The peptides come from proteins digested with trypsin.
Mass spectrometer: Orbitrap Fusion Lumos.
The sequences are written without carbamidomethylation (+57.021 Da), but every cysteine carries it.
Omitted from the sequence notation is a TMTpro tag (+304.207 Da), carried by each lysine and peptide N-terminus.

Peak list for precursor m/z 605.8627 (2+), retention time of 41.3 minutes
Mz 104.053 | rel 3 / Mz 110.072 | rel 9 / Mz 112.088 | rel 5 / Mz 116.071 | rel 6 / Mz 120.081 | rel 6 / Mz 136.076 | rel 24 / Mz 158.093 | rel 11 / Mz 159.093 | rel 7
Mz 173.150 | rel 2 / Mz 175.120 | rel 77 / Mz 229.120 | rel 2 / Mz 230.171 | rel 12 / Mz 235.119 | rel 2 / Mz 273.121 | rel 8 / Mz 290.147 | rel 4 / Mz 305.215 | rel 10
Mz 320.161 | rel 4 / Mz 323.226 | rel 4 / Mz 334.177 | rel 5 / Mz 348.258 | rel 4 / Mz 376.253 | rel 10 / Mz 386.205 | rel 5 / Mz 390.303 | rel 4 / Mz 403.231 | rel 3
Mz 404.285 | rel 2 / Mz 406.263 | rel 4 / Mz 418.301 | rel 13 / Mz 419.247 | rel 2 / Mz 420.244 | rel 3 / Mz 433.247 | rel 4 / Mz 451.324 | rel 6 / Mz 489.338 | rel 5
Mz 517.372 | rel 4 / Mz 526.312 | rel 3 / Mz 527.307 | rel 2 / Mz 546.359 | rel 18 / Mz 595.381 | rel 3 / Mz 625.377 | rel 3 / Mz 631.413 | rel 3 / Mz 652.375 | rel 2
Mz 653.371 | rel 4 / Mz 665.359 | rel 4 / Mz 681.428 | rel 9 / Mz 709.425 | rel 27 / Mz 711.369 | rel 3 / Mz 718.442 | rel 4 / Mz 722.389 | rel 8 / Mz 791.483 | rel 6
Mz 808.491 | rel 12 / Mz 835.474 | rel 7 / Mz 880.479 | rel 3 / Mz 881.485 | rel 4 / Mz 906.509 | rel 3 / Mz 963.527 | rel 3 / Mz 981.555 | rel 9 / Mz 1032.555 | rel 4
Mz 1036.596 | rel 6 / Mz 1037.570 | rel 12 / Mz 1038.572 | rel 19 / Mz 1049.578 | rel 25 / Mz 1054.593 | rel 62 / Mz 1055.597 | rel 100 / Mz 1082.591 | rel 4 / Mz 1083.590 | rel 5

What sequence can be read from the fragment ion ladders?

For the precursor at m/z 605.8627 in charge state 2+, the neutral mass is 1209.711 Da.

y series read C-terminus first; origin at water plus a proton (19.018):
y1 175.120: +156.102 = R
y2 290.147: +115.027 = D
y3 403.231: +113.084 = L/I
y5 665.359: +262.128 = a gap that could be V + Y
y6 722.389: +57.030 = G
y7 835.474: +113.085 = L/I
Remainder from the last y ion to MH+: 375.24 = A with the terminal +304.21

b ladder, read from the N-terminal end, beginning with a proton (1.007):
b1 376.253: +375.246 = A with the terminal +304.21
b2 489.338: +113.085 = L/I
b3 546.359: +57.021 = G
b4 709.425: +163.066 = Y
b5 808.491: +99.066 = V
b7 1036.596: +228.105 = a gap that could be D + L/I, or E + V, or M + P, or N + N
MH+ - H2O - last b ion: 156.11 = R

Matched peptide: ALGYVLDR. Calculated mass: 1209.704 Da. Caveat: nothing in these steps tells L from I.

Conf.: 99%
Fragment assignments: 112.088 is immonium R-NH3; 136.076 is immonium Y; 158.093 is y1-NH3; 175.120 is y1; 273.121 is y2-NH3; 290.147 is y2; 305.215 is intact tag; 320.161 is internal GYV; 334.177 is internal LGY; 348.258 is a1; 376.253 is b1; 386.205 is y3-NH3; 403.231 is y3; 433.247 is internal LGYV; 489.338 is b2; 546.359 is b3; 665.359 is y5; 681.428 is a4; 709.425 is b4; 722.389 is y6; 808.491 is b5; 835.474 is y7; 1036.596 is b7